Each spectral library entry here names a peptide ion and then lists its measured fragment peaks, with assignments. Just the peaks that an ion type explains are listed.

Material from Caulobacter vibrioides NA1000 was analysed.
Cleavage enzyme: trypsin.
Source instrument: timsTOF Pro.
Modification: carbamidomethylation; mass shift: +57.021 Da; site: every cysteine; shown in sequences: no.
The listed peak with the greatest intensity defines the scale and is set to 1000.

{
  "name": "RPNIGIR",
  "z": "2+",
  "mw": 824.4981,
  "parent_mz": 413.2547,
  "mz": [237.137, 269.659, 288.202, 325.187, 328.198, 345.222, 351.173, 368.204, 382.211, 404.249, 404.743, 441.277, 464.260, 495.293, 520.289, 521.288, 538.301, 555.323, 572.357, 651.396, 669.406, 825.504],
  "h": [33, 28, 61, 76, 34, 45, 31, 88, 67, 43, 271, 63, 31, 29, 30, 82, 101, 78, 65, 26, 560, 1000],
  "annotation": ["b2-NH3", "b5^2", "y2", "int(PNI)", "y3-NH3", "y3", "b3-NH3", "b3", "int(PNIG)", "precursor-H2O^2", "precursor-NH3^2", "y4-NH3", "b4-NH3", "int(PNIGI)", "b5-H2O", "b5-NH3", "b5", "y5-NH3", "y5", "b6", "y6", "precursor"]
}
Probability: 98%